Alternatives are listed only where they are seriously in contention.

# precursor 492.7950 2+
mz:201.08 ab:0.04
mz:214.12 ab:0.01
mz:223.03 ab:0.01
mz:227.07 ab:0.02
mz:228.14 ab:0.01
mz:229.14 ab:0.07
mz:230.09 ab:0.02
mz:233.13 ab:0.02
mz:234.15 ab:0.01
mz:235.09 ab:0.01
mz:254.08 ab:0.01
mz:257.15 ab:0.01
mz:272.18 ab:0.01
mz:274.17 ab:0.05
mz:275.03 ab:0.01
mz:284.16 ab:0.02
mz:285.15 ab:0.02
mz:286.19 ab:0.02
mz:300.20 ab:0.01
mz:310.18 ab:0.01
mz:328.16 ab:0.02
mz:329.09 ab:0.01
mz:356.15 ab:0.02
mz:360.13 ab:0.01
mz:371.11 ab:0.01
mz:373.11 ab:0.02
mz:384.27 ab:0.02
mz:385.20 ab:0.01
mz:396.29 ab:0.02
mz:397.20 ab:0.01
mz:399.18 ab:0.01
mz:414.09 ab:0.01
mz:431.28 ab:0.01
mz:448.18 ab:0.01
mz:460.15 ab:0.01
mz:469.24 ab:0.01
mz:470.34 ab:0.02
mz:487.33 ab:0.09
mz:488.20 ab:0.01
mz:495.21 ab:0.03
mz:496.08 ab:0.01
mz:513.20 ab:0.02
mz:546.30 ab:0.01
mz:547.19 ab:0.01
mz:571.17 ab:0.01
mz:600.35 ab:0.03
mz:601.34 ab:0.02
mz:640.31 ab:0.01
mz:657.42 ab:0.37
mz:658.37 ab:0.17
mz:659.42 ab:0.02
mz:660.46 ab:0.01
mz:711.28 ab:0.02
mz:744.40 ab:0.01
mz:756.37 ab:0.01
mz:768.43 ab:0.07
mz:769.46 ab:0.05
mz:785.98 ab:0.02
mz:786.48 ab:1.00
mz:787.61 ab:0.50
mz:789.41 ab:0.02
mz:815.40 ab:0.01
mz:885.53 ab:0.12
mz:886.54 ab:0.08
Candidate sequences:
#1 VVEGLNVVR (99%)
Mods: none
Formula: C43H77N13O13
Calculated monoisotopic mass: 983.5764 Da
Matched intensity: 74%
Cleavages seen: 6 of 8
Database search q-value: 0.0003
Protein match: Peptidyl-prolyl cis-trans isomerase CYP19-1 (CYP19-1, Q38900)
Residues: 140-148
Stretches of unproven order: N6-V7, V8-R9
Matched peaks: {"274.17": "y2", "356.15": "y3-NH3", "487.33": "y4", "488.20": "y4 M+1", "600.35": "y5", "657.42": "y6", "658.37": "y6 M+1", "711.28": "b7", "768.43": "y7-H2O", "786.48": "y7", "787.61": "y7 M+1", "885.53": "y8", "886.54": "y8 M+1"}

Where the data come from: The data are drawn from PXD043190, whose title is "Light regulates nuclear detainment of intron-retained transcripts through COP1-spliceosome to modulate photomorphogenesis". Species of origin: Arabidopsis thaliana. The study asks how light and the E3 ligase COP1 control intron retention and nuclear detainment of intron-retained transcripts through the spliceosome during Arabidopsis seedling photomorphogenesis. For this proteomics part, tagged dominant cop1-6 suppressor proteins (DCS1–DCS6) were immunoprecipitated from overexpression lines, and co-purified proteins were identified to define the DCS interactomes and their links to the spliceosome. Sample conditions: genotype: DCS5 overexpression (YFP tag); treatment: immunoprecipitation bait DCS5 (YFP tag). Cleaved with trypsin. MS instrument: Orbitrap Fusion | fragmentation: HCD. Fragment m/z values are accurate only to about 0.5.